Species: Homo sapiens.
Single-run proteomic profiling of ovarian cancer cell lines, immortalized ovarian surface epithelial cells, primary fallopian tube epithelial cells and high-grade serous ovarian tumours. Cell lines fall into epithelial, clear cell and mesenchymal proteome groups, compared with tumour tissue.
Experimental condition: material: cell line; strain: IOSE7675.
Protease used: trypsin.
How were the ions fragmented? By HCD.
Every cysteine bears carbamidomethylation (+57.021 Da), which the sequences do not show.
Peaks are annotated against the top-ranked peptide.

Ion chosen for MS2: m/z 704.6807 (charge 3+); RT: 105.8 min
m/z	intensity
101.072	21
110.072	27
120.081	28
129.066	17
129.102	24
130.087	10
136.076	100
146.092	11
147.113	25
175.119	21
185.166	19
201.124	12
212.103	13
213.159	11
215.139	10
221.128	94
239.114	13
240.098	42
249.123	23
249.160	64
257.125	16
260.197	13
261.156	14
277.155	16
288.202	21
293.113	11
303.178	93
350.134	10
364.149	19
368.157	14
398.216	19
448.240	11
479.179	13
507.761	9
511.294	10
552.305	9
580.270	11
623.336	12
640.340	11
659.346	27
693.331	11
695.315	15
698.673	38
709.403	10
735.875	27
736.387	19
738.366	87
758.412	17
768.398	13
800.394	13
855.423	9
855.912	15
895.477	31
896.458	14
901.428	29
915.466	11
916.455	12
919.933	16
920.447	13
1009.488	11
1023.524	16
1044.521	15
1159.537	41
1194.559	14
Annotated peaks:
175.119: y1 +R
303.178: y2 +Q
659.346: y5 +QLD
758.412: y6 +V
895.477: y7 +H
448.240: y7++
1023.524: y8 +Q
735.875: y12++
800.394: y13++ +E
257.125: b2 +QQ
855.423: y14-H2O++
855.912: y14-NH3++
919.933: y15-NH3++
239.114: b2-H2O
240.098: b2-NH3
368.157: b3-NH3
101.072: a1
698.673: prec-H2O+++
110.072: H immonium
136.076: Y immonium
Putative IDs:
#1 QQQQEGNYLQHVQLDQR (confidence 0.99)
Modifications: none
Calculated monoisotopic mass: 2111.0144 Da
Bonds covered: 9 of 16
Precursor neutral mass: 2111.020 Da
Order not shown by the fragments: G6-L9, Q13-D15